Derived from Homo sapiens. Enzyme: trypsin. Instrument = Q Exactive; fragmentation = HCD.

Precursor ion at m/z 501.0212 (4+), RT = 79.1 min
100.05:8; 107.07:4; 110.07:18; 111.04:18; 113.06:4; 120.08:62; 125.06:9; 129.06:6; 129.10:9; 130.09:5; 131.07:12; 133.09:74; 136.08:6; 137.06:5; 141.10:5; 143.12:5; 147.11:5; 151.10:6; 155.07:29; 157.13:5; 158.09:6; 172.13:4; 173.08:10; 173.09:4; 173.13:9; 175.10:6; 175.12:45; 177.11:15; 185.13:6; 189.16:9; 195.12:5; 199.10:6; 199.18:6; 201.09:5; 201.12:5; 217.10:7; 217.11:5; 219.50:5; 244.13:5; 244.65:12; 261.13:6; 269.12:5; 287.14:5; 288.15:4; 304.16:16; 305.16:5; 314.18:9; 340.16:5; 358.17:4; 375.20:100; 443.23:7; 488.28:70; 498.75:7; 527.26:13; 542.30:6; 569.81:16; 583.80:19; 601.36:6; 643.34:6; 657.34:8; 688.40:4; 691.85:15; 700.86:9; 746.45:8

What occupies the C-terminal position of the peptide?
Arginine, R.

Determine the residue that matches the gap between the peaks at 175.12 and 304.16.
The peaks are 129.04 apart, matching glutamate (E) with residue mass 129.04.

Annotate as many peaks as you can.
110.07 is imm(H), 120.08 is imm(F), 157.13 is int. LA-CO, 158.09 is y1-NH3, 173.09 is int. AE-CO, 173.13 is int. SL-CO, 175.12 is y1, 185.13 is int. LA, 201.09 is int. AE, 201.12 is int. SL, 244.65 is y4 2+, 287.14 is y2-NH3, 304.16 is y2, 314.18 is b2, 358.17 is y3-NH3, 375.20 is y3, 443.23 is b3, 488.28 is y4, 498.75 is b8 2+, 527.26 is b9 2+, 542.30 is b4, 583.80 is b10 2+, 601.36 is y5, 657.34 is b11 2+, 688.40 is y6, 691.85 is b12-H2O 2+, 700.86 is b12 2+

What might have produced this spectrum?
- K(gg)AEVM(ox)LGHGLFSLLAER	99%

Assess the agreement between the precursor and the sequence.
Theoretical m/z = 501.0201, thus error = +2.2 ppm.